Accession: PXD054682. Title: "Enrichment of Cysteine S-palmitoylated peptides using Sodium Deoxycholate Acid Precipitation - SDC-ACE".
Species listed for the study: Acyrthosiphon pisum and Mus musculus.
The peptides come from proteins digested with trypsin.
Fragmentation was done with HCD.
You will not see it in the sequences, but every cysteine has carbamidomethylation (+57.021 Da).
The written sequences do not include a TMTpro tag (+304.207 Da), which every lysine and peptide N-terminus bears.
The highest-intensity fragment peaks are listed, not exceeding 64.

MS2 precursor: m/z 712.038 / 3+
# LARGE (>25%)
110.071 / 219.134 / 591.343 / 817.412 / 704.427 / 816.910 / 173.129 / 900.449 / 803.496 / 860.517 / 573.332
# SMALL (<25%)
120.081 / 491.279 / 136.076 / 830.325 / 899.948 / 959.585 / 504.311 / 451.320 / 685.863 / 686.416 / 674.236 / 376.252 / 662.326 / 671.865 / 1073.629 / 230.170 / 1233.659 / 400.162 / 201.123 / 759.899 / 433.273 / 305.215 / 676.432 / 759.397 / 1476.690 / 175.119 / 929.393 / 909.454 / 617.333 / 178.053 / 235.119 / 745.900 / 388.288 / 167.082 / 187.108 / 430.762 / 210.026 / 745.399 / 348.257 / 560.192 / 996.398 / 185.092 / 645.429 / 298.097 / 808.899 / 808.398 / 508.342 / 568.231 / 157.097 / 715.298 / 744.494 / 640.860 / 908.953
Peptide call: AGASIVGVNCHFDPSVSL - 0.99
Molecular formula: C87[13C]7H149N23[15N]2O29S | Monoisotopic mass: 2133.0849 Da | Matched intensity: 74% | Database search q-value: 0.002 | From protein: Betaine--homocysteine S-methyltransferase 1 (Bhmt, O35490) | Residues: 208-225 | Taxon: Mus musculus | Measured neutral mass: 2133.092 Da | Stretches of unproven order: P14-S15, S17-L18
Peak annotations: {"immonium H": 110.071, "immonium F": 120.081, "int. VG": 157.097, "int. PS-H2O": 167.082, "int. PS": 185.092, "int. SV": 187.108, "y2-H2O": 201.123, "y2": 219.134, "int. CH": 298.097, "tag ion": 305.215, "a1": 348.257, "b1": 376.252, "int. HFD": 400.162, "b2": 433.273, "b3": 504.311, "int. CHFD": 560.192, "b4-H2O": 573.332, "b4": 591.343, "a5": 676.432, "b11++": 685.863, "b5-H2O": 686.416, "b5": 704.427, "b12++": 759.397, "b12++ isotope": 759.899, "b6": 803.496, "b13-NH3++": 808.398, "b13-NH3++ isotope": 808.899, "b13++": 816.910, "b13++ isotope": 817.412, "b7": 860.517, "b15-H2O++": 899.948, "b15-H2O++ isotope": 900.449, "b15++": 908.953, "b15++ isotope": 909.454, "b8": 959.585, "b9": 1073.629, "b10": 1233.659}